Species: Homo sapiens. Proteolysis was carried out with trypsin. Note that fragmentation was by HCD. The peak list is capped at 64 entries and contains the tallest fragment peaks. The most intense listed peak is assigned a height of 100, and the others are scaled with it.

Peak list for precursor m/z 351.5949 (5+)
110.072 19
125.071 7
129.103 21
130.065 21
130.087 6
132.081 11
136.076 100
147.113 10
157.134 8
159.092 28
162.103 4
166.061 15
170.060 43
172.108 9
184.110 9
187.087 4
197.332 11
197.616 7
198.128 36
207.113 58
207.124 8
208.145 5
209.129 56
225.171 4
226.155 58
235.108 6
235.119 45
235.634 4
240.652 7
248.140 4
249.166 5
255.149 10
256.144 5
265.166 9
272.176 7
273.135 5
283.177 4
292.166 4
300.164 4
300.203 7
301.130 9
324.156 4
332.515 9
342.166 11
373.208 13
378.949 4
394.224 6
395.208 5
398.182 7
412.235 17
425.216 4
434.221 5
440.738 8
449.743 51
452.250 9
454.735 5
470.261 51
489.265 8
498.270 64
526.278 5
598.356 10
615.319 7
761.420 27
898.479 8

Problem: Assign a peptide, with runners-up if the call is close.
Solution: KPWLAYPHYKPPEK
Reliability: confident
Could also be: nothing close

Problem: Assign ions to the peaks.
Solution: [(110.072, "immonium H"), (129.103, "y1-H2O"), (130.087, "y1-NH3"), (136.076, "immonium Y"), (147.113, "y1"), (159.092, "immonium W"), (197.616, "b3-H2O²⁺"), (207.113, "internal AY-CO"), (207.124, "internal PH-CO"), (208.145, "b2-H2O"), (209.129, "b2-NH3"), (226.155, "b2"), (235.108, "internal AY"), (235.119, "internal PH"), (235.634, "y4²⁺"), (273.135, "internal HY-CO"), (292.166, "internal YK"), (300.164, "y7³⁺"), (301.130, "internal HY"), (324.156, "internal PPE"), (332.515, "y8³⁺"), (373.208, "y3"), (394.224, "b3-H2O"), (395.208, "b3-NH3"), (398.182, "internal YPH"), (412.235, "b3"), (440.738, "y7-H2O²⁺"), (449.743, "y7²⁺"), (452.250, "y4-H2O"), (470.261, "y4"), (489.265, "y8-H2O²⁺"), (498.270, "y8²⁺"), (526.278, "internal PHYK"), (598.356, "y5"), (615.319, "y10²⁺"), (761.420, "y6"), (898.479, "y7")]

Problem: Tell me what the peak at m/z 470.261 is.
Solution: mz=470.261; ion=y4; description=the last 4 residues (PPEK), charge 1+

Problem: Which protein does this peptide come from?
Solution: Prenylcysteine oxidase 1 (PCYOX1, Q9UHG3), residues 431 to 444.